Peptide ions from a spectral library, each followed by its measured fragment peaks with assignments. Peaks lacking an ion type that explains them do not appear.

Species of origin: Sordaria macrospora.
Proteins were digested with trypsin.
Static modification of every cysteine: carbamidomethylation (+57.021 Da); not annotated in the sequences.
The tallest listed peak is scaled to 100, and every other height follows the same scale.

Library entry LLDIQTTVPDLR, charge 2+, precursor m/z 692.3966
101.071	4	imm Q
175.118	9	y1
199.180	44	a2
201.124	24	TV internal
212.102	2	QT-H2O internal
213.086	1	PD internal
227.175	26	b2
229.118	13	LD internal
230.114	3	QT internal
242.149	8	IQ internal
271.176	1	y2-NH3
288.203	93	y2
342.202	97	b3
357.177	8	DIQ internal
427.292	19	a4
455.284	6	b4
456.247	2	y8-H2O(2+)
470.260	7	LDIQ internal
483.255	9	y4-NH3
500.283	50	y4
583.339	2	b5
599.350	18	y5
700.400	37	y6
783.436	2	y7-H2O
801.446	100	y7
911.492	16	y8-H2O
912.481	18	y8-NH3
929.503	82	y8
1042.584	17	y9
1139.604	3	y10-H2O
1140.579	3	y10-NH3
1157.616	42	y10
Confidence: 99%